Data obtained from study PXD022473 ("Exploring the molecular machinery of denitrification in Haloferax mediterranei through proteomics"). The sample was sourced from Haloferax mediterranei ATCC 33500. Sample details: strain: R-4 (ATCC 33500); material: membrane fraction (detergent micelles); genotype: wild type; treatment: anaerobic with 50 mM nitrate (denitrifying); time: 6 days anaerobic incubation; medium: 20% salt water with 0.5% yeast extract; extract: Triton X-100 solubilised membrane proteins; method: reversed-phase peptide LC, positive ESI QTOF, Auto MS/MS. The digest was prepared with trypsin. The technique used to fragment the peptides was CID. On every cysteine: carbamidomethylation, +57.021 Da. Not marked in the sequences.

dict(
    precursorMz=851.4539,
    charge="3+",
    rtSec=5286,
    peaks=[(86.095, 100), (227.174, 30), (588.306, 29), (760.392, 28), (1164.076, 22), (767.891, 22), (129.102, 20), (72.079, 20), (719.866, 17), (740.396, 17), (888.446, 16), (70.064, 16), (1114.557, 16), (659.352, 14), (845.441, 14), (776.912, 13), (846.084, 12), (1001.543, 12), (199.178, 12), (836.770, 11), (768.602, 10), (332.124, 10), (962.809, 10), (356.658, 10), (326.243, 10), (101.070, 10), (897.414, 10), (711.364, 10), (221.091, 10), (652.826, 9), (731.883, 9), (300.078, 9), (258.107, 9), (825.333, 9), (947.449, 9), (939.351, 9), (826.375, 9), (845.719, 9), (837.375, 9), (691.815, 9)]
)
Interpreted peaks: 70.064 immonium P, 72.079 immonium V, 86.095 immonium L/I, 101.070 immonium Q, 199.178 a_2, 227.174 b_2, 258.107 internal EQ, 326.243 b_3, 588.306 y_5, 659.352 y_6, 731.883 b_13-18^2, 760.392 y_7, 767.891 b_14-17^2, 845.441 prec-18^3, 888.446 y_8, 1001.543 y_9
Leading candidate: ILVNGEQVKPTWDAIQTAVENAR
Estimated confidence: 90%
Lower-ranked matches: none
Calculated monoisotopic mass: 2551.3395 Da | Precursor error: +0.2 ppm | Cleavages seen: 7 of 22 | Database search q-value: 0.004 | Taxon: Haloferax mediterranei | Cleavage: one end was not made by the enzyme | Order taken from the database: N4-A14, V19-R23